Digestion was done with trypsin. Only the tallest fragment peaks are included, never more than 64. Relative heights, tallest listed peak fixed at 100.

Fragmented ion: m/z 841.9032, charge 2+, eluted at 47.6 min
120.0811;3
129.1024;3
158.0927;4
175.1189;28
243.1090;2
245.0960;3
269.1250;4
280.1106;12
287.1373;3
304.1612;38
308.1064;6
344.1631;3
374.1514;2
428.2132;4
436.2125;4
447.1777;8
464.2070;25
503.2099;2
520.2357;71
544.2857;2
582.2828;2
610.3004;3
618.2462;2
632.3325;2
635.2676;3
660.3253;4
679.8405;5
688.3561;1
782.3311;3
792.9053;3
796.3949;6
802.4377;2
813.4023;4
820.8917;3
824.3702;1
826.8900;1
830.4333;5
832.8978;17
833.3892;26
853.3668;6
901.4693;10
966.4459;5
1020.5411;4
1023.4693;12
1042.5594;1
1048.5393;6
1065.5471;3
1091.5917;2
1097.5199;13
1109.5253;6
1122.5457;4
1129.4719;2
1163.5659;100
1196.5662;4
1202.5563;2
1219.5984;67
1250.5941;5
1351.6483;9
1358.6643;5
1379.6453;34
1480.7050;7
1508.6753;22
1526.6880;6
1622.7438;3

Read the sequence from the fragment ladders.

The precursor m/z of 841.9032 at charge 2+ translates to a neutral mass of 1681.792 Da.

y-ion ladder, read starting at the C-terminus, from H2O plus a proton (19.018):
y1 175.1189: +156.1011 = R
y2 304.1612: +129.0423 = E
y4 520.2357: +216.0745 = perhaps D + T, or E + S (order unknown)
y5 635.2676: +115.0319 = D
y6 782.3311: +147.0635 = F
y7 853.3668: +71.0357 = A
y8 966.4459: +113.0791 = L/I
y9 1023.4693: +57.0234 = G
y10 1122.5457: +99.0764 = V
y11 1219.5984: +97.0527 = P
From the last y ion to the whole peptide (MH+): 463.20 = a stretch of undetermined residues

b series | from N-terminus | start H+ (1.007):
b2 308.1064: +307.0991 = perhaps C(+57.02) + F (order unknown)
b3 464.2070: +156.1006 = R
b5 660.3253: +196.1183 = perhaps P + V (order unknown)
b7 830.4333: +170.1080 = perhaps A + V, or G + L/I (order unknown)
b8 901.4693: +71.0360 = A
b9 1048.5393: +147.0700 = F
b10 1163.5659: +115.0266 = D
b11 1250.5941: +87.0282 = S
b12 1379.6453: +129.0512 = E
b13 1508.6753: +129.0300 = E
Remaining mass between the last b ion and MH+ - H2O: 156.11 = R

These steps get as far as <gap 307.0991>RPVGLAFDSEER, leaving the gaps open. I and L are not distinguished.

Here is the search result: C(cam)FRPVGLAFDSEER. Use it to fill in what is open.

The gap of 307.0991 is C(cam)F, calculated 307.099.
The peptide's calculated mass is 1681.788 Da.

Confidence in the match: 99%
Fragment annotation:
120.0811 → immonium F
158.0927 → y1-NH3+
175.1189 → y1+
280.1106 → a2+
287.1373 → y2-NH3+
304.1612 → y2+
308.1064 → b2+
436.2125 → a3+
447.1777 → b3-NH3+
464.2070 → b3+
503.2099 → y4-NH3+
520.2357 → y4+
582.2828 → b10++
610.3004 → y11++
632.3325 → a5+
635.2676 → y5+
660.3253 → b5+
679.8405 → y12-NH3++
688.3561 → y12++
782.3311 → y6+
802.4377 → a7+
813.4023 → b7-NH3+
830.4333 → b7+
832.8978 → precursor-H2O++
833.3892 → precursor-NH3++
853.3668 → y7+
901.4693 → b8+
966.4459 → y8+
1020.5411 → a9+
1023.4693 → y9+
1048.5393 → b9+
1122.5457 → y10+
1163.5659 → b10+
1219.5984 → y11+
1250.5941 → b11+
1351.6483 → a12+
1358.6643 → y12-NH3+
1379.6453 → b12+
1508.6753 → b13+